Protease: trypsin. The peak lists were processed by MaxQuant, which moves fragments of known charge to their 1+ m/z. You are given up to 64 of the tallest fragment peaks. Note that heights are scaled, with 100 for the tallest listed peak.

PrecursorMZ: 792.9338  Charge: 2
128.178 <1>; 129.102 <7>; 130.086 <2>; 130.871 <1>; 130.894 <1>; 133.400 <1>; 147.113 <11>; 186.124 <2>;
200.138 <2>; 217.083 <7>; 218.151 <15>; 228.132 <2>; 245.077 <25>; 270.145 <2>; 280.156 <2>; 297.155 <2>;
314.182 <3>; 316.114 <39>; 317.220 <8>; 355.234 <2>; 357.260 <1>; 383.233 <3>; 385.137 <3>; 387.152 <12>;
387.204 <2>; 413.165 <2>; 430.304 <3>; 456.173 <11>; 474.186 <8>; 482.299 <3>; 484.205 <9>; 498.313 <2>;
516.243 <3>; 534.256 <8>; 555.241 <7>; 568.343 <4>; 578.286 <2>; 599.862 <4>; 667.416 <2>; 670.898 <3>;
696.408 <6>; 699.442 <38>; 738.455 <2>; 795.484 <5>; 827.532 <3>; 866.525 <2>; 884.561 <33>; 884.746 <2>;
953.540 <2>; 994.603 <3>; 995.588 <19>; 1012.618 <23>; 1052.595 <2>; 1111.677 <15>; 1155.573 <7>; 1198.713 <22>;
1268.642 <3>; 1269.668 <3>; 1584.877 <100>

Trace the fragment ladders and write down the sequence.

Precursor m/z 792.9338 at 2+ works out to 1583.853 Da neutral mass.

y series (read from the C-terminus; start 19.018, water plus a proton):
y1 147.113: +128.095 = K
y2 218.151: +71.038 = A
y3 317.220: +99.069 = V
y4 430.304: +113.084 = L/I
y? 699.442: +269.138 = a stretch of undetermined residues
y? 827.532: +128.090 = K
y? 884.561: +57.029 = G
y? 1012.618: +128.057 = Q
y? 1111.677: +99.059 = V
y? 1198.713: +87.036 = S
The whole peptide (MH+) lies 386.15 above the last y ion, matching a stretch of undetermined residues

The b series is read from the N-terminus and starts from a proton (1.007):
b2 245.077: +244.070 = maybe D + E, or M(+15.99) + P; order not shown
b3 316.114: +71.037 = A
b4 387.152: +71.038 = A
b5 474.186: +87.034 = S
b? 1155.573: +681.387 = a stretch of undetermined residues
b? 1268.642: +113.069 = L/I
Gap from the last b ion to MH+ - H2O: 298.21 = a stretch of undetermined residues

Result: <244.070>AASVQGK<269.138>LVAK, incomplete where a mass is shown. Each L may be isoleucine.

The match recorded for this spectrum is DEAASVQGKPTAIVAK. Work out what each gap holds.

The gap of 244.070 is DE, calculated 244.070.
The gap of 269.138 is PTA, calculated 269.138.
Its calculated mass is 1583.852 Da, and the precursor gives 1583.853.

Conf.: 99%
Fragment matches: y1 = 147.11, y2 = 218.15, y3 = 317.22, y4 = 430.30, y7 = 699.44, y8 = 827.53, y9 = 884.56, y10 = 1012.62, y11 = 1111.68, y12 = 1198.71, y12++ = 599.86, y14++ = 670.90, b2 = 245.08, b3 = 316.11, b4 = 387.15, b5 = 474.19, b12 = 1155.57, b12++ = 578.29, b13 = 1268.64, y1-H2O = 129.10, y1-NH3 = 130.09, y2-H2O = 200.14, y10-H2O = 994.60, y10-NH3 = 995.59, b5-H2O = 456.17, b6-H2O = 555.24, b11-NH3++ = 534.26, a2 = 217.08, internal-GK = 186.12, internal-PTA = 270.15, internal-QGK = 314.18, internal-AIVA = 355.23, internal-PTAIV = 482.30